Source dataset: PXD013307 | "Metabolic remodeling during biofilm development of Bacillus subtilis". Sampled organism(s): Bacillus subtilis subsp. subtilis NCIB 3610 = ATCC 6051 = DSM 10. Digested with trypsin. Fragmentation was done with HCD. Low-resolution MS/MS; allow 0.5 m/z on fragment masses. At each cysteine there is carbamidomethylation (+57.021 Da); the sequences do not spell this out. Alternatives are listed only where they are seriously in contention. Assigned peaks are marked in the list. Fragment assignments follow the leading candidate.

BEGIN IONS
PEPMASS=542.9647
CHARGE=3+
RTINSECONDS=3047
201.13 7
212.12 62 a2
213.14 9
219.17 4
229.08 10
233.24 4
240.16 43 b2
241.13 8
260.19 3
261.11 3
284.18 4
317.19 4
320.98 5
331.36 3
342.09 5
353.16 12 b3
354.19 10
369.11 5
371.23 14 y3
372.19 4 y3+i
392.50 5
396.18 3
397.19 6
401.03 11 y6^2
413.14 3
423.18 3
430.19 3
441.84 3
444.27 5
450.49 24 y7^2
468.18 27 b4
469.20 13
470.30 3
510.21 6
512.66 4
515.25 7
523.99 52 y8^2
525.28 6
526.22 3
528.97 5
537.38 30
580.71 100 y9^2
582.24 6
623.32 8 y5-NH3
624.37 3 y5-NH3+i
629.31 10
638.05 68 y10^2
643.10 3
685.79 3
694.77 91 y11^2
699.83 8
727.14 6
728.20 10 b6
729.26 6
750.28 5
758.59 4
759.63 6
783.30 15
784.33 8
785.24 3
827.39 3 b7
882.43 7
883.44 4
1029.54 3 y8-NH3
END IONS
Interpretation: QE[Dehydrated]LDLFVCLRPVR
Est. probability: 0.85
Mods: dehydration on E2 | Monoisotopic mass: 1625.8712 Da | Precursor error: +0.7 ppm | Matched intensity: 65% | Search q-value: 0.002 | Protein: Isocitrate dehydrogenase [NADP] (icd, P39126) | Location: 111-123 | Precursor neutral mass: 1625.872 Da | Residues whose order the peaks leave open: Q1-E2, C8-R10, P11-R13